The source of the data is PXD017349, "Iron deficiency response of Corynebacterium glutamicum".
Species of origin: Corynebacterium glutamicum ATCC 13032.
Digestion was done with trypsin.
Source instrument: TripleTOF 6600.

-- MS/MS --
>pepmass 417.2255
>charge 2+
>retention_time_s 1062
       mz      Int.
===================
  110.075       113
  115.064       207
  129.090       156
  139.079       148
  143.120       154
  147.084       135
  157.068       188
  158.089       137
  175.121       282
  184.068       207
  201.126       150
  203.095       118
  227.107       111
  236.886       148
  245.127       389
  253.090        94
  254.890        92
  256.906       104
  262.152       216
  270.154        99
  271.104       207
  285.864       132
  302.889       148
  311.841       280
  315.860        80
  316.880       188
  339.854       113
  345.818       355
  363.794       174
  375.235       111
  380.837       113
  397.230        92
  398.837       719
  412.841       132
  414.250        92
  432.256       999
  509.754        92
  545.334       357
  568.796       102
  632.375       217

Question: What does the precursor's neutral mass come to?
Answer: By the relation M = (m/z − 1.00728) × 2, M is 832.436 Da.

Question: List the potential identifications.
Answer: GGSSIGISR
Confidence in the match: 99%

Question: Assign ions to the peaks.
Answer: 175.121: y1, 245.127: y2-NH3, 262.152: y2, 271.104: b4-H2O, 375.235: y3, 414.250: y4-H2O, 432.256: y4, 545.334: y5, 632.375: y6

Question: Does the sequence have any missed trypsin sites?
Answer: No missed sites.

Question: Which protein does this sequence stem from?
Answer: D-alanine--D-alanine ligase (ddl, Q8NQV2), residues 190 to 198.

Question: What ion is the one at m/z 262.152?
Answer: The peak at m/z 262.152 comes from y2, that is, the last 2 residues (SR), charge 1+.